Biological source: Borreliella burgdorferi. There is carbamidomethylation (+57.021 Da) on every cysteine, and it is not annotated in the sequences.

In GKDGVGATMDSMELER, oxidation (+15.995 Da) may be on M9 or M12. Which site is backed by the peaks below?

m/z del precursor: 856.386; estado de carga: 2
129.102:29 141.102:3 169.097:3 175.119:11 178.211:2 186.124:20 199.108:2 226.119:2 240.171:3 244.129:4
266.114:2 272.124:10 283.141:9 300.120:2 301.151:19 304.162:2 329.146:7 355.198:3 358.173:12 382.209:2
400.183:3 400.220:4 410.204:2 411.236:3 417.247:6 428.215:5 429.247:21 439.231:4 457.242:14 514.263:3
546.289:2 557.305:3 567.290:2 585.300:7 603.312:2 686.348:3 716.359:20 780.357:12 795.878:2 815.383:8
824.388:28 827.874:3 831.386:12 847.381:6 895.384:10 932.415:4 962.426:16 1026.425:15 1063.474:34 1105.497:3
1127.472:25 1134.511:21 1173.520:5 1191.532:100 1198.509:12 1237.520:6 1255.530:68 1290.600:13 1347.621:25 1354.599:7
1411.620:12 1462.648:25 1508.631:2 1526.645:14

The modified site is M12, giving GKDGVGATMDSM(+15.99)ELER. Fits M12, not M9: y6 at 780.357, y7 at 895.384 and b10 at 932.415.

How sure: 99%
Peak labels: 169.10 b2-NH3, 175.12 y1, 186.12 b2, 244.13 internal KD, 272.12 internal DGV, 283.14 b3-H2O, 301.15 b3, 304.16 y2, 329.15 internal DGVG, 358.17 b4, 400.22 y3-NH3, 417.25 y3, 429.25 a5, 439.23 b5-H2O, 457.24 b5, 514.26 b6, 546.29 y4, 557.31 a7, 567.29 b7-H2O, 585.30 b7, 686.35 b8, 716.36 y6-CH4SO, 780.36 y6, 795.88 y15-CH4SO(2+), 824.39 prec-CH4SO(2+), 827.87 y15(2+), 831.39 y7-CH4SO, 847.38 prec-H2O(2+), 895.38 y7, 932.42 b10, 962.43 y8-CH4SO, 1026.43 y8, 1063.47 y9-CH4SO, 1127.47 y9, 1134.51 y10-CH4SO, 1191.53 y11-CH4SO, 1198.51 y10, 1237.52 y11-H2O, 1255.53 y11, 1290.60 y12-CH4SO, 1347.62 y13-CH4SO, 1354.60 y12, 1411.62 y13, 1462.65 y14-CH4SO, 1508.63 y14-H2O, 1526.65 y14